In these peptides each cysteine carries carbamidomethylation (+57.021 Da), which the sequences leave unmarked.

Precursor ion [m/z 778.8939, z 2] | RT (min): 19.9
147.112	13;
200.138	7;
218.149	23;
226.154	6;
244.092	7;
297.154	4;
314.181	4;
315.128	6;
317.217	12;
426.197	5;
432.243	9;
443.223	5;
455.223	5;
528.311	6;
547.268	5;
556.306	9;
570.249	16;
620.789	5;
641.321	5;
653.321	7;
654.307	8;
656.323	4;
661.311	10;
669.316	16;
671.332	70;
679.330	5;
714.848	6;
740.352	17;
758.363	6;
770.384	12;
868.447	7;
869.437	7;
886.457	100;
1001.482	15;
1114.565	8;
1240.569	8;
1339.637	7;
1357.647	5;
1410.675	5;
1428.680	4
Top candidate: KANELDPKNDDVAK (0.99)
Modified residues: none; Theoretical neutral mass: 1555.7842 Da; Error: -7.0 ppm; Share of listed intensity explained: 93%; Cleavages seen: 12 of 13; Species: Flavobacterium johnsoniae; Neutral mass: 1555.773 Da
Assignments:
ion	m/z
y1	147.112
b2	200.138
y2	218.149
internal PK	226.154
internal NE	244.092
b3-NH3	297.154
b3	314.181
internal ANE	315.128
y3	317.217
b4-NH3	426.197
y4	432.243
b4	443.223
internal DPKN	455.223
a5	528.311
y5	547.268
b5	556.306
internal PKNDD	570.249
b11++	620.789
b6-H2O	653.321
b6-NH3	654.307
y6	661.311
internal PKNDDV	669.316
b6	671.332
y12++	679.330
y13++	714.848
precursor-NH3++	770.384
y8-H2O	868.447
y8-NH3	869.437
y8	886.457
y9	1001.482
y10	1114.565
b11	1240.569
b12	1339.637
y12	1357.647
b13	1410.675
y13	1428.680

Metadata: The sample was obtained from Flavobacterium johnsoniae UW101. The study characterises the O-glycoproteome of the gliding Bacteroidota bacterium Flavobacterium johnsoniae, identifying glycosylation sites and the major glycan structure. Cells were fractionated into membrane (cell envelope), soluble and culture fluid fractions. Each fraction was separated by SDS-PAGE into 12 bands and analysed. Recorded for this sample: strain: UW101; material: soluble fraction; extract: SDS-PAGE gel bands, trypsin digest. The peptides come from proteins digested with trypsin. Data were collected on Orbitrap Fusion Lumos.